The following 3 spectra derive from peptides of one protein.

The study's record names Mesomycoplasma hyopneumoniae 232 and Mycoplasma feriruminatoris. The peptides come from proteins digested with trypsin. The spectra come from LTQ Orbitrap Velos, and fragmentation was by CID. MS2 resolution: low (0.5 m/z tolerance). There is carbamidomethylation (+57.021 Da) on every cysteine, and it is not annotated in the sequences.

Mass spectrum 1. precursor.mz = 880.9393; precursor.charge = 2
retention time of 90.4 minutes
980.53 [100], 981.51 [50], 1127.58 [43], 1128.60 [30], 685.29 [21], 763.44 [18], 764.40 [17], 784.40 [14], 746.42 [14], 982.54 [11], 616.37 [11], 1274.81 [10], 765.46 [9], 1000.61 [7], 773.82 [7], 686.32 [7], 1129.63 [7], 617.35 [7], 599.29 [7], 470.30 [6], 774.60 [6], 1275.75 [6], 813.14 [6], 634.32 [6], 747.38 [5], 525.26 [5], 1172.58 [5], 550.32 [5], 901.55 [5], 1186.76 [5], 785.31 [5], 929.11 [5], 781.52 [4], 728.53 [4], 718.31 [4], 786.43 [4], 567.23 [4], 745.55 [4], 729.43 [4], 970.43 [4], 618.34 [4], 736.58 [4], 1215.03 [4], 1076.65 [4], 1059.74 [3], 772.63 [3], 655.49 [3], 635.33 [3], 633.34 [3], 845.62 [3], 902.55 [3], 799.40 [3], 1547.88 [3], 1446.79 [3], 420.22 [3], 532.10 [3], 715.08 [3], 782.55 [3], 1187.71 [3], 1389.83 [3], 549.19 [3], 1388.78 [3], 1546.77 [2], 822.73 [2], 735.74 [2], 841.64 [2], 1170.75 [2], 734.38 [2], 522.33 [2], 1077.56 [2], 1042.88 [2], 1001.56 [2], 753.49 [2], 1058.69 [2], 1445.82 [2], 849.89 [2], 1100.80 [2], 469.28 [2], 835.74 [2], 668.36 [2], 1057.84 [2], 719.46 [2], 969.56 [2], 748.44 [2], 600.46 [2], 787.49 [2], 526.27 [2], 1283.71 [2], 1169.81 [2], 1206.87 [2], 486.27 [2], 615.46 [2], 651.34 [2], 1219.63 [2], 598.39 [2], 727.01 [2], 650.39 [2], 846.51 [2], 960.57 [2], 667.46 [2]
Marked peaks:
980.53  y9
981.51  y9 isotope
1127.58  y10
1128.60  y10 isotope
685.29  y6
763.44  b7-H2O
784.40  y7
616.37  b6-H2O
1274.81  y11
686.32  y6 isotope
470.30  b5-NH3
634.32  b6
525.26  y5
785.31  y7 isotope
781.52  b7
1076.65  b10
1547.88  y14 isotope
782.55  b7 isotope
1389.83  y12 isotope
1388.78  y12
1546.77  y14
1077.56  b10 isotope
753.49  a7
469.28  b5-H2O
668.36  y6-NH3
526.27  y5 isotope
1219.63  b11-NH3
Likeliest peptide: TITGNFFPVVCGSSFK, 0.99

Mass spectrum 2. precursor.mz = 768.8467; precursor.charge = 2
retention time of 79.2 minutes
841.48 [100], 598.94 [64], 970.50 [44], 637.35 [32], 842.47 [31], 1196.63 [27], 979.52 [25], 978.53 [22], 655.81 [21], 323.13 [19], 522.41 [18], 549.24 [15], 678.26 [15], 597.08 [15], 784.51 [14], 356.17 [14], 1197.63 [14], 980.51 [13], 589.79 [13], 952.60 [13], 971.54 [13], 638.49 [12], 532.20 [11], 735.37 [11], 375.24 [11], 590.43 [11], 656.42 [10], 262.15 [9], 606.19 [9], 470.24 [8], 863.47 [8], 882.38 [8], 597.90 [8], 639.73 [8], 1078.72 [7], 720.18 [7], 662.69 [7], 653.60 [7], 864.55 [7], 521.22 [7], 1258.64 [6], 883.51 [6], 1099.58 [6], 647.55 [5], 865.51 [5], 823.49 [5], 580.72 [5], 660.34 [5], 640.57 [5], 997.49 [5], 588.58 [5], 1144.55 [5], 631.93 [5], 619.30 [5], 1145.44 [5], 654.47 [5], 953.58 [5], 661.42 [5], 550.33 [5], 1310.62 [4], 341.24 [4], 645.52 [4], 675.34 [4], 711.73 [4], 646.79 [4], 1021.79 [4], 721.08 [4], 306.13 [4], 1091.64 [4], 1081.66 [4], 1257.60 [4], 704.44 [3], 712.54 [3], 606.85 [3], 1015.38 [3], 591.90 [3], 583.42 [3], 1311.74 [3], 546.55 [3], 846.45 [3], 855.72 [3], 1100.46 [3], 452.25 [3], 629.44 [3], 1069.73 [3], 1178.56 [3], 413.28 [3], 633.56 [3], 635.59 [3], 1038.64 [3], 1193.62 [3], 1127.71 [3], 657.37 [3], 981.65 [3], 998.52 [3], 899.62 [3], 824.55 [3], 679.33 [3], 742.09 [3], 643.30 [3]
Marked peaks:
841.48  y7
598.94  y10^2+
970.50  y8
637.35  y5
842.47  y7 isotope
1196.63  y10
655.81  y11^2+
323.13  b3-H2O
522.41  y4
549.24  b5-H2O
678.26  b6-H2O
784.51  y6
1197.63  y10 isotope
589.79  y10-H2O^2+
952.60  y8-H2O
971.54  y8 isotope
638.49  y5 isotope
735.37  b7-H2O
375.24  y3
262.15  y2
882.38  b8-H2O
1258.64  b11-NH3
1099.58  y9
823.49  y7-H2O
997.49  b9-H2O
1144.55  b10-H2O
1310.62  y11
341.24  b3
1257.60  b11-H2O
1015.38  b9
1311.74  y11 isotope
1100.46  y9 isotope
1178.56  y10-H2O
824.55  y7-H2O isotope
Likeliest peptide: EPNPEEGFDFIDK, 0.99

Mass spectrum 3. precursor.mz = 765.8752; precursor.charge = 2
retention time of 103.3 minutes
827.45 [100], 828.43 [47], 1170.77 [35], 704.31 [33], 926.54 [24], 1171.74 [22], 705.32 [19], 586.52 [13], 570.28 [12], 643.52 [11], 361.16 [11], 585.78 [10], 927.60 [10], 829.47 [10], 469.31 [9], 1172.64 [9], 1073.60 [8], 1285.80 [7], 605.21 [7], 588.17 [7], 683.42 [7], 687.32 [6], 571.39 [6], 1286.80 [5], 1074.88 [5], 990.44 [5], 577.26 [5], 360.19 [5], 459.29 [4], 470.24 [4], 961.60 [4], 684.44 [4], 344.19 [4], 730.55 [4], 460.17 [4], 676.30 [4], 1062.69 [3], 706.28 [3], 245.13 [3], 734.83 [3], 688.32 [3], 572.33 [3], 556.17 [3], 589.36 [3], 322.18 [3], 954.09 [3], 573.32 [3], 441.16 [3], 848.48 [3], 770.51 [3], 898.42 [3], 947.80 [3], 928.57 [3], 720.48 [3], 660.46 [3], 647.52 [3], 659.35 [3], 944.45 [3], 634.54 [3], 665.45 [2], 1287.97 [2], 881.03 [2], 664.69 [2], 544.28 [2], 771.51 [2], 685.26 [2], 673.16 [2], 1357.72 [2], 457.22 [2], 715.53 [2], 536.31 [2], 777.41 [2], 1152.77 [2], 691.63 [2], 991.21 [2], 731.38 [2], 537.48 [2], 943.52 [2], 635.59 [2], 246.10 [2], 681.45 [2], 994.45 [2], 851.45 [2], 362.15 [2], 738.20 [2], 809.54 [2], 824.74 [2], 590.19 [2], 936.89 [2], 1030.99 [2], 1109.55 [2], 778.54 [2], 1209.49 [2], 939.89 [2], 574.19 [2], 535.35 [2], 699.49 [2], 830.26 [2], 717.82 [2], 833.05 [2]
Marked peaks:
827.45  y7
828.43  y7 isotope
1170.77  y10
704.31  b6
926.54  y8
1171.74  y10 isotope
705.32  b6 isotope
570.28  y4
643.52  y11^2+
361.16  b3
585.78  y10^2+
927.60  y8 isotope
469.31  y3
1073.60  y9
1285.80  y11
605.21  b5
588.17  b5-NH3
683.42  y5
687.32  b6-NH3
571.39  y4 isotope
1286.80  y11 isotope
577.26  a5
961.60  b9
344.19  b3-NH3
676.30  a6
688.32  b6-NH3 isotope
589.36  b5-NH3 isotope
322.18  y2
441.16  b4-NH3
848.48  b8
770.51  y6
944.45  b9-NH3
665.45  y5-H2O
362.15  b3 isotope
Likeliest peptide: MNDPFVGSLTFFR, 0.99

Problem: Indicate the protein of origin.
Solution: Elongation factor G (fusA, Q601W8, Mesomycoplasma hyopneumoniae).

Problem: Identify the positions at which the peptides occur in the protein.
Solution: TITGNFFPVVCGSSFK (248-263), MNDPFVGSLTFFR (314-326), EPNPEEGFDFIDK (512-524).

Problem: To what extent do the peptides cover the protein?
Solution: Of 694 residues, they cover 42 (6%).